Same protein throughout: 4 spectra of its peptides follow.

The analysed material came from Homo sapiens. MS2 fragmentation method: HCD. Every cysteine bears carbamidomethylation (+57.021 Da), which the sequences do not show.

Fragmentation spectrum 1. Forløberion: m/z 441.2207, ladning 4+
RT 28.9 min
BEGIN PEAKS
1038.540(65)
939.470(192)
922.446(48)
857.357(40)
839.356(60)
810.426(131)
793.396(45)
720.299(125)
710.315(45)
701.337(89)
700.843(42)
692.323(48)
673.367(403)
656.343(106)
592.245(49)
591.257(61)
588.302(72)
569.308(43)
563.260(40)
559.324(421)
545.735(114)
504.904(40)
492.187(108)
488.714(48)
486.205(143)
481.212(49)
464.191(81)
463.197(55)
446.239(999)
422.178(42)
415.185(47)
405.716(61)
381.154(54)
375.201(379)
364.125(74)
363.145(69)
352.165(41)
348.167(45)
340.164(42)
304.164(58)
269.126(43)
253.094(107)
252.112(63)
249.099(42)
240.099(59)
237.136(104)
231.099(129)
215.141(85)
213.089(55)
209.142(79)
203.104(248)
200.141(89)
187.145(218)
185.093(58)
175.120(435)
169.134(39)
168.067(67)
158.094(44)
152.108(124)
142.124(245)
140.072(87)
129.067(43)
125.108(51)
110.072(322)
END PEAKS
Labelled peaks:
immonium H	110.07
y1-NH3	158.09
y1	175.12
a2	187.15
int(TE-CO)	203.10
int(HV-CO)	209.14
int(TE-H2O)	213.09
b2	215.14
int(TE)	231.10
int(HV)	237.14
int(HN)	252.11
int(DH)	253.09
y2	304.16
int(DHV)	352.17
y3	375.20
int(QDH)	381.15
y7 2+	405.72
y4	446.24
y5	559.32
y10 2+	588.30
y6-NH3	656.34
y6	673.37
y12-H2O 2+	700.84
y12-NH3 2+	701.34
y7-NH3	793.40
y7	810.43
y8-NH3	922.45
y8	939.47
y9	1038.54
Rank 1: LTEQDHVEHNLAAER (99%)

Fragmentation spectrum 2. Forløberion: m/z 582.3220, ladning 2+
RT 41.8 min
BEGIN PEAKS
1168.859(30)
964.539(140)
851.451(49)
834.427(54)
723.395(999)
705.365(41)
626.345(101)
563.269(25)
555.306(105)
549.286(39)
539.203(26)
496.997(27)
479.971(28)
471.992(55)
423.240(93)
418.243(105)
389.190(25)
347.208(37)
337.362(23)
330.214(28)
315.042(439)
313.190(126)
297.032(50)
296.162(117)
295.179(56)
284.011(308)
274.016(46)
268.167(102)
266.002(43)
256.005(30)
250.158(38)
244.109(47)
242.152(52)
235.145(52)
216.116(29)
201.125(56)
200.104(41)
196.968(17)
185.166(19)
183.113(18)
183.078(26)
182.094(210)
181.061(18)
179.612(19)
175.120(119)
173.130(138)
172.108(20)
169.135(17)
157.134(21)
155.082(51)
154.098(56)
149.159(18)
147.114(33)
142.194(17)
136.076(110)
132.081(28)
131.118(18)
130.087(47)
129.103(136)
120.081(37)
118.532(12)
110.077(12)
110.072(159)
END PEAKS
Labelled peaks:
immonium H	110.07
a2	172.11
y1	175.12
b2-H2O	182.09
b2-NH3	183.08
b2	200.10
int(IQ)	242.15
b3-H2O	295.18
b3-NH3	296.16
b3	313.19
y3	347.21
y4	418.24
b4-H2O	423.24
int(PAHATA)	549.29
y5	555.31
y6	626.35
y7	723.40
y8-NH3	834.43
y8	851.45
y9	964.54
Rank 1: QAIQPAHATAR (99%)

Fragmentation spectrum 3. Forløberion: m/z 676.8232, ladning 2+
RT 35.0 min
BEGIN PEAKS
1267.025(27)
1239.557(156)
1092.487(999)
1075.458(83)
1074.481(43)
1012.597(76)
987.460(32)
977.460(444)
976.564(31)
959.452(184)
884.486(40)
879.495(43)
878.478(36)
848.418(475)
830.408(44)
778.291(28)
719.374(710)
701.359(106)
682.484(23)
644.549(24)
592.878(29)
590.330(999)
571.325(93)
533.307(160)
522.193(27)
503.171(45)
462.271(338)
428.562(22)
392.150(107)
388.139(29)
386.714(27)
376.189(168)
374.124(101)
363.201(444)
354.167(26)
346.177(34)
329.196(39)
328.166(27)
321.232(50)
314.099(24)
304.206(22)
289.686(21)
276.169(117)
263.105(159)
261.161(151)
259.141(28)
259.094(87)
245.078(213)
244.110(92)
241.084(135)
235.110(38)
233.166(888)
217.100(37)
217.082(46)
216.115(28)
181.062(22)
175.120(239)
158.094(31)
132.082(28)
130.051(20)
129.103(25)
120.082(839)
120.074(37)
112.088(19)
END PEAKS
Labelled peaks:
immonium R-NH3	112.09
immonium F	120.08
y1-NH3	158.09
y1	175.12
int(DE-CO)	217.08
a2	233.17
int(FD-CO)	235.11
int(EE-H2O)	241.08
int(DE)	245.08
int(EE)	259.09
y2-NH3	259.14
b2	261.16
int(FD)	263.11
y2	276.17
y3-NH3	346.18
y3	363.20
int(DEE)	374.12
b3	376.19
int(EEE)	388.14
int(FDE)	392.15
y4	462.27
y5	533.31
y6	590.33
y7-H2O	701.36
y7	719.37
y8-H2O	830.41
y8	848.42
y9-H2O	959.45
y9	977.46
y10-H2O	1074.48
y10-NH3	1075.46
y10	1092.49
y11	1239.56
Rank 1: IFDEEEGAVSTR (99%)

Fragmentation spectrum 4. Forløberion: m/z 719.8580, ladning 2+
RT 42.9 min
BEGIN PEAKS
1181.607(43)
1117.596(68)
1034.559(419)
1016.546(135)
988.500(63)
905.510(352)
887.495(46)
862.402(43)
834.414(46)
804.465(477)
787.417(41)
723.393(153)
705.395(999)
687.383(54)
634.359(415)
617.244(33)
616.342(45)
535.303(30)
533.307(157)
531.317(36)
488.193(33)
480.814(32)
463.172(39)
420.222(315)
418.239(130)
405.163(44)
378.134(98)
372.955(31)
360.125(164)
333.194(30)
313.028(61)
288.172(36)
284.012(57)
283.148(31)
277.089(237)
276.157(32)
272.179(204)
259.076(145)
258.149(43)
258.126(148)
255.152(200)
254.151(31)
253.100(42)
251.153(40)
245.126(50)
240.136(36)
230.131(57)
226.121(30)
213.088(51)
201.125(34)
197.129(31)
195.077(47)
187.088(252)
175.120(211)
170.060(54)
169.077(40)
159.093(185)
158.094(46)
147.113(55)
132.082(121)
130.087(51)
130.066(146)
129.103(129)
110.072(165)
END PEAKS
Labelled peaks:
y1-NH3	158.09
immonium W	159.09
y1	175.12
int(TV)	201.13
a2	230.13
y2-NH3	245.13
b2	258.13
int(M[Oxidation]E-H2O)	259.08
int(M[Oxidation]E)	277.09
y3	333.19
int(M[Oxidation]ET-H2O)	360.13
int(M[Oxidation]ET)	378.13
b3	405.16
y4	420.22
int(WM[Oxidation]E)	463.17
y5	533.31
y6-H2O	616.34
b5-H2O	617.24
y6	634.36
y7-H2O	687.38
y7	705.40
y8	804.47
y9-H2O	887.50
y9	905.51
y10-H2O	1016.55
y10	1034.56
y11-CH4SO	1117.60
y11	1181.61
Rank 1: AWM[Oxidation]ETVATISASR (99%)

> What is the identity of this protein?
Acetyl-coenzyme A thioesterase (ACOT12, Q8WYK0).

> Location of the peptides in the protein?
QAIQPAHATAR (13-23), LTEQDHVEHNLAAER (129-143), IFDEEEGAVSTR (168-179), AWMETVATISASR (207-219).

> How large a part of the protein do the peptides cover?
Covered: 51 of 555 residues = 9%.